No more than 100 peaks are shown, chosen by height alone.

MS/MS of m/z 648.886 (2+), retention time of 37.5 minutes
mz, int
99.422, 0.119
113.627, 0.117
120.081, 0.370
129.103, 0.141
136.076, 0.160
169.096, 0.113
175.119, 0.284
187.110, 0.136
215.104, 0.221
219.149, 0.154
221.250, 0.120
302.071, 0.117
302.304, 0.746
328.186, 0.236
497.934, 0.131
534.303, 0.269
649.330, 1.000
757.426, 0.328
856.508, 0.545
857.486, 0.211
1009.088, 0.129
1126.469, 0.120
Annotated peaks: y1 175.119, a2 187.110, b2 215.104, b3 328.186, y7 757.426, y8 856.508
First choice: VDIIVNNAGILR, probable, 90%
Modifications: none | Share of listed intensity explained: 30% | Cleavages seen: 5 of 11 | Measured neutral mass: 1295.757 Da | Order not shown by the fragments: V1-D2, N6-L11

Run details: The study's record names Hordeum vulgare and Rhizopus arrhizus. Sample conditions: treatment: solid-state fermentation with Rhizopus oryzae; material: brewer's spent grain. The proteins underwent trypsin digestion. Instrument used: Q Exactive HF. Fragmentation used: HCD.